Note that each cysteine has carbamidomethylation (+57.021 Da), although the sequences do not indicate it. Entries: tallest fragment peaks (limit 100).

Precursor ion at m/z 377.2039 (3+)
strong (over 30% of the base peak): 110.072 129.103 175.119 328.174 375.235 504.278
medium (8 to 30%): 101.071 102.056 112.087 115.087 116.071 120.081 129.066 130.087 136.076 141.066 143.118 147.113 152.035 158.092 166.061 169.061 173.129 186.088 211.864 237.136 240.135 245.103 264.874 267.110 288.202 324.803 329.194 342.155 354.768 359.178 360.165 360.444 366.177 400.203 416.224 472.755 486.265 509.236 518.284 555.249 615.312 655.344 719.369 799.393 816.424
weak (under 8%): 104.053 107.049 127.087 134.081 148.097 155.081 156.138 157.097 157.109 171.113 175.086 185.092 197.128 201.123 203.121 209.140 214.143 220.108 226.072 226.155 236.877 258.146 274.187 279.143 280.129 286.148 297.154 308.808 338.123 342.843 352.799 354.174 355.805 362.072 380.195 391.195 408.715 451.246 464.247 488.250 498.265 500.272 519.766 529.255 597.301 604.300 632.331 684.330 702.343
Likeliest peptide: GQKPSQESLR
Confidence: almost certain
Competing matches: -
Mass error: +1.0 ppm
Share of listed intensity explained: 31%
Bond coverage: 8 of 9
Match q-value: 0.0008
Protein match: Synaptopodin (SYNPO, Q8N3V7)
Residues: 193-202
Neutral mass: 1128.590 Da
Residues whose order the peaks leave open: G1-Q2
Annotation: imm. Q = 101.071; imm. E = 102.056; imm. R-NH3 = 112.087; y1-H2O = 157.109; a2 = 158.092; b2-NH3 = 169.061; y1 = 175.119; b2 = 186.088; y2 = 288.202; b3-NH3 = 297.154; y3 = 375.235; y7-NH3(2+) = 400.203; y7(2+) = 408.715; y8-NH3(2+) = 464.247; y4-H2O = 486.265; b5 = 498.265; y4 = 504.278; y5-NH3 = 615.312; y5 = 632.331; y6-NH3 = 702.343; y6 = 719.369; y7-NH3 = 799.393; y7 = 816.424

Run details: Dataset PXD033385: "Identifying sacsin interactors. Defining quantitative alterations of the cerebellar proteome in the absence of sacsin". Organisms in this study: Homo sapiens and Mus musculus. The sample: strain: SH-SY5Y; material: SH-SY5Y cells differentiated into neurons; genotype: wild type; treatment: anti-sacsin immunoprecipitation; extract: sacsin immunoprecipitation eluate; method: Q Exactive HF. Peptides were generated by digestion with trypsin. The peptide ions were fragmented by HCD.